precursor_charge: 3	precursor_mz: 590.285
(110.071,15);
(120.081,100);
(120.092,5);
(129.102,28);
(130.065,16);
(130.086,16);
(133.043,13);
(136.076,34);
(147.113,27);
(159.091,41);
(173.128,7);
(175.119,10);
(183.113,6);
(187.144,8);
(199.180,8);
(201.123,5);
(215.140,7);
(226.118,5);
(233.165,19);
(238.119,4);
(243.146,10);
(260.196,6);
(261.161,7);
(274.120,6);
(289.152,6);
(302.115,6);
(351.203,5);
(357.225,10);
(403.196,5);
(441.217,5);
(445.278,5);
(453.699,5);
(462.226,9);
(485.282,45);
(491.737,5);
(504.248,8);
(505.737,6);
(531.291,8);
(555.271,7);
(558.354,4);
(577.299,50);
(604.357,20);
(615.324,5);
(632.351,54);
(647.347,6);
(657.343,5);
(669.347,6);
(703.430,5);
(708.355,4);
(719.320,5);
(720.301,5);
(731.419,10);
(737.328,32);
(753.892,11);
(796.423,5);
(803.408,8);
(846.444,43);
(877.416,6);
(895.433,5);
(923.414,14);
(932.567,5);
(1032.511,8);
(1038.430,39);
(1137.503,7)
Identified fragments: immonium F at 120.081, b5 at 632.351, y5 at 577.299, b4 at 485.282, b7 at 846.444, immonium W at 159.091, y8 at 1038.430, y6 at 737.328, y1-H2O at 129.102, y1 at 147.113, a5 at 604.357, y1-NH3 at 130.086, y7 at 923.414, immonium C(cam) at 133.043, b4++ at 243.146, b3 at 357.225, b6 at 731.419, y9 at 1137.503, internal SI-CO at 173.128, y5++ at 289.152, internal DW at 302.115, internal DW-CO at 274.120, internal SI-H2O at 183.113, y3 at 351.203, y6-H2O at 719.320, y7-NH3++ at 453.699, internal SI at 201.123, y6-NH3 at 720.301, b5-NH3 at 615.324
Possible sequences:
* RSIQFVDWC[Carbamidomethyl]PT[Formyl]GFK (0.90)
Mods: carbamidomethylation on C9 and formylation on T11
Monoisotopic mass: 1767.8403 Da
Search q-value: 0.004
Precursor neutral mass: 1767.833 Da
Residues whose order the peaks leave open: R1-I3, P10-T11, G12-F13

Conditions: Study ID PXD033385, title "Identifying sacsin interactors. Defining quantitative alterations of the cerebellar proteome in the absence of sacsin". The study's record names Homo sapiens and Mus musculus. The proteins underwent trypsin digestion. Precursors were fragmented using HCD.